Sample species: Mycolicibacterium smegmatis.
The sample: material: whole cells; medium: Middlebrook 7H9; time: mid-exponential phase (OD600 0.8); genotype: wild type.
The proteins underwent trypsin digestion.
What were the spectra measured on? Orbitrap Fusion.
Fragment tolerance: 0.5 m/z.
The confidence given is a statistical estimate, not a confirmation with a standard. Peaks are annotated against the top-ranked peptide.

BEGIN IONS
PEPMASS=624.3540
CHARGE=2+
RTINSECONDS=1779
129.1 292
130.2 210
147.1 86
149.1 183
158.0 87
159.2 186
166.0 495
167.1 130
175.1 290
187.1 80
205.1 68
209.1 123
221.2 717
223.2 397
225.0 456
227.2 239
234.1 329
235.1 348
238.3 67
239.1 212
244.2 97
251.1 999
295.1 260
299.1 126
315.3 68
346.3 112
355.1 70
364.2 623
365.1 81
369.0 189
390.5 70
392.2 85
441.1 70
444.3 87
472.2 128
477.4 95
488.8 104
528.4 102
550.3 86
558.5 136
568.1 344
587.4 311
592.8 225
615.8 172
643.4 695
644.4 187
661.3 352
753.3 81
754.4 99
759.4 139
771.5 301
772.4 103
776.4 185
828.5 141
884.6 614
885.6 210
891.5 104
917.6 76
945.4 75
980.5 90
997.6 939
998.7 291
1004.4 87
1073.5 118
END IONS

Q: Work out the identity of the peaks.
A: 175.1 y1+, 643.4 y5+, 771.5 y6+, 884.6 y7+, 997.6 y8+, 568.1 y9++, 251.1 b2+, 364.2 b3+, 477.4 b4+, 1073.5 b9+, 392.2 y3-NH3+, 528.4 y4-H2O+, 754.4 y6-NH3+, 346.3 b3-H2O+, 587.4 b5-H2O+, 223.2 a2+, 365.1 b3+ iso1, 644.4 y5+ iso1, 772.4 y6+ iso1, 885.6 y7+ iso1, 998.7 y8+ iso1

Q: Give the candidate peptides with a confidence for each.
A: IHLLQPHYAR
How sure: 0.99

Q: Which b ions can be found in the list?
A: b2, b3, b4 and b9.

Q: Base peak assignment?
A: Identity of m/z 251.1: b2+ - the first 2 residues (IH), charge 1+.

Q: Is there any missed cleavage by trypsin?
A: It has none.